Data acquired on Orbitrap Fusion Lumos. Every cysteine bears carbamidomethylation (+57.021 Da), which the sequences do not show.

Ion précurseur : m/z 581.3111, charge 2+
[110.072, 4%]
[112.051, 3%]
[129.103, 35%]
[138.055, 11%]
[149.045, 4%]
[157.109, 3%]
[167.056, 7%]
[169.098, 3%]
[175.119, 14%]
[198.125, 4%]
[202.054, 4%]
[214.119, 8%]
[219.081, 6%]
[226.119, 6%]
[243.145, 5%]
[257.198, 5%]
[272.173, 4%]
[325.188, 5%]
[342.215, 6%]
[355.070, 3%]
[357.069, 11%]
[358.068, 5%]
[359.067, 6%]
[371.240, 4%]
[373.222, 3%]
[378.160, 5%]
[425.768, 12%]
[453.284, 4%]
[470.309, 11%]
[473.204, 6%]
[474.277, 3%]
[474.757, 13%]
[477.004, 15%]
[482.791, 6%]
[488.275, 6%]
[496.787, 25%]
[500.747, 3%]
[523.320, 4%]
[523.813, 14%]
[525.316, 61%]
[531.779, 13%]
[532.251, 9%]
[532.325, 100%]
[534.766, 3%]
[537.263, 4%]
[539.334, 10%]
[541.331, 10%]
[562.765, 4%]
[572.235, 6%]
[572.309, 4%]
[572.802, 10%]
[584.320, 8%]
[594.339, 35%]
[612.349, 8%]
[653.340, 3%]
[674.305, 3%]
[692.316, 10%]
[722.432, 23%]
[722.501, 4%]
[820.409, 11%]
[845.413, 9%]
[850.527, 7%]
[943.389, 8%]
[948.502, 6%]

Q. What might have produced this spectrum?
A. VNKKS[Phospho]PGPVR [very strong, 99%]

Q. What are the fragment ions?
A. precursor-H3PO4 2+ at 532.33, y5 at 525.32, y6-H3PO4 at 594.34, y7-H3PO4 at 722.43, y1 at 175.12, y9 2+ at 531.78, y8 2+ at 474.76, y8-H3PO4 2+ at 425.77, b4 at 470.31, y7 at 820.41, b5-H3PO4 at 539.33, precursor-NH3 2+ at 572.80, y6 at 692.32, b2 at 214.12, y8-H3PO4 at 850.53, y9-H3PO4 2+ at 482.79, b3 at 342.22, y8 at 948.50, int NK at 243.15, b3-NH3 at 325.19, int KK at 257.20, y3 at 371.24, b4-NH3 at 453.28, precursor-H2O 2+ at 572.31, y6-H2O at 674.31, y1-H2O at 157.11

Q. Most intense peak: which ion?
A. The annotation at m/z 532.325 is precursor-H3PO4 2+, which stands for the whole peptide after loss of phosphoric acid.

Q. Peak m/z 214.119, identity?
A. The peak at m/z 214.119 is b2: the first 2 residues (VN), charge 1+.